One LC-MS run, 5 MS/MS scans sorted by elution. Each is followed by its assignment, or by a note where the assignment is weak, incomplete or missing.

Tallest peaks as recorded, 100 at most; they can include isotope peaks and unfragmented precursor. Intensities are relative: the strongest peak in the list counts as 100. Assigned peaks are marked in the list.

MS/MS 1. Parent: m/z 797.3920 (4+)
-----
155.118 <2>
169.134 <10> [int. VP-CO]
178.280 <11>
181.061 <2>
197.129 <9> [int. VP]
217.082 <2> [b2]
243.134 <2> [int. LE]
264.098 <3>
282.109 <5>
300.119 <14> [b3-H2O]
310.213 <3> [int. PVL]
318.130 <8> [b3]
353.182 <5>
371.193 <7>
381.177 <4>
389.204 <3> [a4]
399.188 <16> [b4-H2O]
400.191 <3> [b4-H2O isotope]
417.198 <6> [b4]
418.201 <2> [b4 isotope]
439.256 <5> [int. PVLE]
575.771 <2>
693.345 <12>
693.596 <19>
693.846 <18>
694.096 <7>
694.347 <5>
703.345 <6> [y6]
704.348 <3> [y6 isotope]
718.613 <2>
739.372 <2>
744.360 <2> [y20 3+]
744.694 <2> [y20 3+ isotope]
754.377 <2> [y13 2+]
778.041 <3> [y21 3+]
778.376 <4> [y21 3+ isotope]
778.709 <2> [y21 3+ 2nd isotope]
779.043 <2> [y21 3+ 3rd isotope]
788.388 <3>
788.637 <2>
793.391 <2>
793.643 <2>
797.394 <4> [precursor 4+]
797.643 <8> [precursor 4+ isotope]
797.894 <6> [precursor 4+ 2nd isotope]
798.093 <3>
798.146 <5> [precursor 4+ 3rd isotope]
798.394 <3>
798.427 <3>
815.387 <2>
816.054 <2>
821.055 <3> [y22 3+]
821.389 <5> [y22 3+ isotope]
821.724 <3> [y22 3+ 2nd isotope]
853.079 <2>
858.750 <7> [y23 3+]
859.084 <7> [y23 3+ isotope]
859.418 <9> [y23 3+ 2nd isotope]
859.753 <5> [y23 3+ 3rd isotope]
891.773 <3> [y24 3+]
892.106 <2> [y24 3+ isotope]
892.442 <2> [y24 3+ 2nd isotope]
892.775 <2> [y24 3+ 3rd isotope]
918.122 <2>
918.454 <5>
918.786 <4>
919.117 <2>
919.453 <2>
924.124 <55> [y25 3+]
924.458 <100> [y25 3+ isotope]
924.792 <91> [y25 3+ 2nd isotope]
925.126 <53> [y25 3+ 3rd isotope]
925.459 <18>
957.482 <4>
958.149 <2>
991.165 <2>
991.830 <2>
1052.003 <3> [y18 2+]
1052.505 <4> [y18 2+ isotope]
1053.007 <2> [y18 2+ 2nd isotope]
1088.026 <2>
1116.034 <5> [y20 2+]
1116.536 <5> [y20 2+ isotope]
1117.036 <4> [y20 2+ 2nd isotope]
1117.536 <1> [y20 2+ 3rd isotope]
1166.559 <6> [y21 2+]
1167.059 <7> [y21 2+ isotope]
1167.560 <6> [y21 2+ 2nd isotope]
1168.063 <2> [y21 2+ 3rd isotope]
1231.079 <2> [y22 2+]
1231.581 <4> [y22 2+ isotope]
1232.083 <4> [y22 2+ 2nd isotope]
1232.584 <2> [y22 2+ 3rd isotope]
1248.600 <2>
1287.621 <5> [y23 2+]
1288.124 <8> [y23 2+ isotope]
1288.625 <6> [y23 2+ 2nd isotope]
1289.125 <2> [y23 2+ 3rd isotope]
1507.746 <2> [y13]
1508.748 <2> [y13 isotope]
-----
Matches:
1. ESTVPVLETGAGNC[+71.0371]HIFIDETAKPQMAEK | 90%
From protein: Gamma-glutamyl phosphate reductase (proA, P39821) | Taxon: Bacillus subtilis

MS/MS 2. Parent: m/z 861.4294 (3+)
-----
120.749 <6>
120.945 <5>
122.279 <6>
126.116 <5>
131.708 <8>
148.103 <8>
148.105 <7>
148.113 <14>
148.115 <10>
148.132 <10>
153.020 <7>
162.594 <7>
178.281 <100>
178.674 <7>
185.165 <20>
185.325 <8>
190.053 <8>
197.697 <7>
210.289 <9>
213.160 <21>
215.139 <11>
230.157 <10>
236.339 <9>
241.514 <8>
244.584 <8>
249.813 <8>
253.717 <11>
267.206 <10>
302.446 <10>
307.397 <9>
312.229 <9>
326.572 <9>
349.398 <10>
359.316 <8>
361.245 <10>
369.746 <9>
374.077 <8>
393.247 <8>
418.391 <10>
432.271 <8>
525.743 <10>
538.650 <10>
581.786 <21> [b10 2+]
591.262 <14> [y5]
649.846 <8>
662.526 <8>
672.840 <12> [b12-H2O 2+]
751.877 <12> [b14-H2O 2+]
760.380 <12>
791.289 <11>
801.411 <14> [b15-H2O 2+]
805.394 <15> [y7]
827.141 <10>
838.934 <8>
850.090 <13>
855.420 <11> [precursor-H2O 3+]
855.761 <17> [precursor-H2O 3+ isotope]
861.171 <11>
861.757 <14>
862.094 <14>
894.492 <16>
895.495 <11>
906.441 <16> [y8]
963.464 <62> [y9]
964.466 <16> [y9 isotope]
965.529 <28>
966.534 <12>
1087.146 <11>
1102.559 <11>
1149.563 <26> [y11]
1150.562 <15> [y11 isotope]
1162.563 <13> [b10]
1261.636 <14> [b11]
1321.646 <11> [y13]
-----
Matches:
1. ISDVM[Oxidation]TKEELVTASVGTTLDEAEK | 90%
PTMs: oxidation on M5 | Molecular formula: C108H184N26O44S | From protein: Inosine-5'-monophosphate dehydrogenase (guaB, P21879) | Taxon: Bacillus subtilis | Order not fixed by the main ion series: I1-L10, T12-A13, S14-V15, T18-L19, D20-K24

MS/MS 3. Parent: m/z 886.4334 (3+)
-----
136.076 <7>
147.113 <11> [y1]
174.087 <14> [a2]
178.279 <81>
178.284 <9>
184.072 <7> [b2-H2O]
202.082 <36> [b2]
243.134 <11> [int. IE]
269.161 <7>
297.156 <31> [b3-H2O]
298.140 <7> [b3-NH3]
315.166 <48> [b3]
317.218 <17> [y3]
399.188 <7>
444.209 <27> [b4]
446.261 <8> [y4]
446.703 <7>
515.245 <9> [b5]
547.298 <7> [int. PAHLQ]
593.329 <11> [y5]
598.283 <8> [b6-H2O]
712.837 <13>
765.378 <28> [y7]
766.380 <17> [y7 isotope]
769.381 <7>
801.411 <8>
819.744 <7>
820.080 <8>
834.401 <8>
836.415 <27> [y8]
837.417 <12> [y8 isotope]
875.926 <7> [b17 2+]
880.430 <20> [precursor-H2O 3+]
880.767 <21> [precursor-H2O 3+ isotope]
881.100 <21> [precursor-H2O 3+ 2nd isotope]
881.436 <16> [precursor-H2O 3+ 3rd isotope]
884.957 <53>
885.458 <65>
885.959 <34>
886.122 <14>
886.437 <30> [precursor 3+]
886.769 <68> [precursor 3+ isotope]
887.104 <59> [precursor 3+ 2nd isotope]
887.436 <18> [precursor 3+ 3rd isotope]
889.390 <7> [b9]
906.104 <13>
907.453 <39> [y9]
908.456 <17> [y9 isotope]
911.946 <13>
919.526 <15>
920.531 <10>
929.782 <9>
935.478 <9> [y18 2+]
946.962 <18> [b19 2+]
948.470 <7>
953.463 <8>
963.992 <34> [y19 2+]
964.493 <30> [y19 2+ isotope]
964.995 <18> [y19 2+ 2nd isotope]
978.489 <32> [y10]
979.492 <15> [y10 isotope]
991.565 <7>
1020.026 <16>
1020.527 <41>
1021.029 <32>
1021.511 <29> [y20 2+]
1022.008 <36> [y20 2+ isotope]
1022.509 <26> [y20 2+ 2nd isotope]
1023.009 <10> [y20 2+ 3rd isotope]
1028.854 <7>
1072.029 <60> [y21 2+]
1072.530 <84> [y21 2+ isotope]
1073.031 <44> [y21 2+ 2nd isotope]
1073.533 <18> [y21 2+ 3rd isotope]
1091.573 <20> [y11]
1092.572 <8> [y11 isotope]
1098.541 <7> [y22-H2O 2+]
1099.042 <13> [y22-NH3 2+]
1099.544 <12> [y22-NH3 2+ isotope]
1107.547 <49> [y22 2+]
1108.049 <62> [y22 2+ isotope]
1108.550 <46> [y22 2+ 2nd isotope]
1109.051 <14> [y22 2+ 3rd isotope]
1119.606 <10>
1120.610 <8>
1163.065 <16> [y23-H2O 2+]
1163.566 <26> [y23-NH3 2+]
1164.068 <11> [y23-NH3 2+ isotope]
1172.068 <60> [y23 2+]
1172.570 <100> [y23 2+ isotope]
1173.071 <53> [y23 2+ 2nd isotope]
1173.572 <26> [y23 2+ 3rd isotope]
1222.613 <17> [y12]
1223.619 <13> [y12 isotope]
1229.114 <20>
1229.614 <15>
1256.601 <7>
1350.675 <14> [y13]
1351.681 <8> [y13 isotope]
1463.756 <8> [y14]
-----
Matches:
1. NSIEATDGTPAHLQMLAAAGDFEGLK | 99%
PTMs: none | Molecular formula: C114H181N31O40S | From protein: Surfactin synthase subunit 1 (srfAA, P27206) | Taxon: Bacillus subtilis | Order not fixed by the main ion series: N1-S2, P10-H12, G20-D21, G24-L25

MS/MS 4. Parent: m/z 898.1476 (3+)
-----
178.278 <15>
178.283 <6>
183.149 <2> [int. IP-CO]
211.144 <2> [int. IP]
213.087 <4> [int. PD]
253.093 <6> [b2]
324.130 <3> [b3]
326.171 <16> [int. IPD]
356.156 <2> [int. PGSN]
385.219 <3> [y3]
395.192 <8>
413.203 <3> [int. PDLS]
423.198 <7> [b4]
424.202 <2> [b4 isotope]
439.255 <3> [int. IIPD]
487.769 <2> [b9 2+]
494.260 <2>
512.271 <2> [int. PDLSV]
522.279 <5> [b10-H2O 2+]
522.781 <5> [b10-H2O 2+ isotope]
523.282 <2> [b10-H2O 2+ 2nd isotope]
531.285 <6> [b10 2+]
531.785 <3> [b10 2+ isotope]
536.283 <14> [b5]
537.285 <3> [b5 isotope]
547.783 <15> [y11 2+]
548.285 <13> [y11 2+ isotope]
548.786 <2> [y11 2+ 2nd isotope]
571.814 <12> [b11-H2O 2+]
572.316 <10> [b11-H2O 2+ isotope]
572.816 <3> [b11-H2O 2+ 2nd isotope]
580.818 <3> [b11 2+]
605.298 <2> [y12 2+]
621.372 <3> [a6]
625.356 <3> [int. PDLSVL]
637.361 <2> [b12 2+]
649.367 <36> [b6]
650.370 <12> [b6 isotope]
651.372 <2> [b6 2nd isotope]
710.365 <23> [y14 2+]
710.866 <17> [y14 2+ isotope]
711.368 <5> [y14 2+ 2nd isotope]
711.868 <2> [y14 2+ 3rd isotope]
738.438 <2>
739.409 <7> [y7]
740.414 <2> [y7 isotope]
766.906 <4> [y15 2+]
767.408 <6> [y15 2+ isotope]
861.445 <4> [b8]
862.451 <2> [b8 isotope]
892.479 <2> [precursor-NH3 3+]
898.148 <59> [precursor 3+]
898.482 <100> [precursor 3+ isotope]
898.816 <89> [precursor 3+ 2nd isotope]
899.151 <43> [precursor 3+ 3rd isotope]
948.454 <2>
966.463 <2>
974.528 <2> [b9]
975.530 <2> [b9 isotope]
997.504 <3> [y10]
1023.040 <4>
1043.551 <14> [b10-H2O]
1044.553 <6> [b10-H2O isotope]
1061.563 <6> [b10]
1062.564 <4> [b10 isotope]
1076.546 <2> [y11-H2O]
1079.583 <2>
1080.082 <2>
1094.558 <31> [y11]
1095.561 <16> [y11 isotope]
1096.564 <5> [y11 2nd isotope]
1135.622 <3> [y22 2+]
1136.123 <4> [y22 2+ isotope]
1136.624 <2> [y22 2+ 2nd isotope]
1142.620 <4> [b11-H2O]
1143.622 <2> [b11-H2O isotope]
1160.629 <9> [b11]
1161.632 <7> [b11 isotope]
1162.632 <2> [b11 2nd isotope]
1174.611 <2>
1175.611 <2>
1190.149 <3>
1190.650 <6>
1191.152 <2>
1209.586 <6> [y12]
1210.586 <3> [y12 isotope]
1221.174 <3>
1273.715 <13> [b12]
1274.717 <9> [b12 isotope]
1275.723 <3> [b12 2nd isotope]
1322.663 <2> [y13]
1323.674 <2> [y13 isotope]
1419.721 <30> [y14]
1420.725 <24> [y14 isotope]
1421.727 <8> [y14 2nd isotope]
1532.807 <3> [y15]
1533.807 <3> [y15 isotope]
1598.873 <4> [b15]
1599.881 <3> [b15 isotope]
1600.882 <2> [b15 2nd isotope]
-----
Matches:
1. HDAVIIPDLSVLPLDPGSNPSGITHK | 99%
PTMs: none | Molecular formula: C120H194N32O38 | From protein: Phenolic acid decarboxylase (bsdC, P94405) | Taxon: Bacillus subtilis | Order not fixed by the main ion series: H1-D2, P7-D8, G17-N19, P20-I23, T24-K26

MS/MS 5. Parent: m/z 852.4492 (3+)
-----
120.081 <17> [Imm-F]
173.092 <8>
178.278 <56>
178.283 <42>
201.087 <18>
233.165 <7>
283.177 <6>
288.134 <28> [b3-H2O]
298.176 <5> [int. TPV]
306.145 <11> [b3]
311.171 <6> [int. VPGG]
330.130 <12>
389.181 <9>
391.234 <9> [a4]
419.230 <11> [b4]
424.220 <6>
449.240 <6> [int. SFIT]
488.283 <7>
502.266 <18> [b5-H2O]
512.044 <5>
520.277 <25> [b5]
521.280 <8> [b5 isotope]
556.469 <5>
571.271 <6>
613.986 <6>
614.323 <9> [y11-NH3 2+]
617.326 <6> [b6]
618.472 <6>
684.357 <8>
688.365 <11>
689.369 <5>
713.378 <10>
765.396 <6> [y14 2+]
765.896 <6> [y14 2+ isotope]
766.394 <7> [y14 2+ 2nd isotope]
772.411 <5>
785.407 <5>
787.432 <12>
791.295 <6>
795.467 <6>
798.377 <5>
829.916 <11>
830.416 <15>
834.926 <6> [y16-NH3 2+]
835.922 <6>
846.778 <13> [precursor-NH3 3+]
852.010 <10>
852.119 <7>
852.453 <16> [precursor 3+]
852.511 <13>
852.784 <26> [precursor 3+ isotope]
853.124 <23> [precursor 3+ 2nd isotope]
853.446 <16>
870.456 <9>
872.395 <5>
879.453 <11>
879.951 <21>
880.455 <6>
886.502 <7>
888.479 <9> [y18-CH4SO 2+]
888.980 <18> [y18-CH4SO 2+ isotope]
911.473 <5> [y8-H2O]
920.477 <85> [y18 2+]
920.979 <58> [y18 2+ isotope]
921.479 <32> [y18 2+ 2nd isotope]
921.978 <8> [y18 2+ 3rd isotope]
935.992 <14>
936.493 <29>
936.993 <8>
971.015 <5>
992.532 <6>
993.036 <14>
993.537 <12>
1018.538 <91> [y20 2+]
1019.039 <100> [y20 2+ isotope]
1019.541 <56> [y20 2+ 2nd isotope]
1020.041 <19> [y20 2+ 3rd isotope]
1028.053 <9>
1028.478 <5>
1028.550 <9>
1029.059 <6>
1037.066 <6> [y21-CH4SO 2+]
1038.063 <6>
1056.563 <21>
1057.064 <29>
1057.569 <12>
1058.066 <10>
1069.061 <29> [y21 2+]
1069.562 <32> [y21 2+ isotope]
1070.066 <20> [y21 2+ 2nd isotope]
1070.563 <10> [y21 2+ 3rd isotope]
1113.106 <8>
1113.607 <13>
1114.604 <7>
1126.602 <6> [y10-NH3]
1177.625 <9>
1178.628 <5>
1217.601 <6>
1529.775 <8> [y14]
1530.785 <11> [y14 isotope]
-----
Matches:
1. ASFITPVPGGVGPMTITM[Oxidation]LAHNTVK | 75%
2. ASFITPVPGGVGPM[Oxidation]TITMLAHNTVK | 15%
The site of the modification is ambiguous.
From protein: Bifunctional protein FolD (folD, P54382) | Taxon: Bacillus subtilis

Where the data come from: This one is from Bacillus subtilis subsp. subtilis str. 168. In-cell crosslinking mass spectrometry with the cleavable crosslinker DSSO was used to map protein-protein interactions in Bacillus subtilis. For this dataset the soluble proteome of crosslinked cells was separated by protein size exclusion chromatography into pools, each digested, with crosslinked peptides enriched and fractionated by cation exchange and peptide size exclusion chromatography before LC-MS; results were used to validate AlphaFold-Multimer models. The digestion used trypsin. Measurements were performed with Orbitrap Fusion Lumos as the instrument.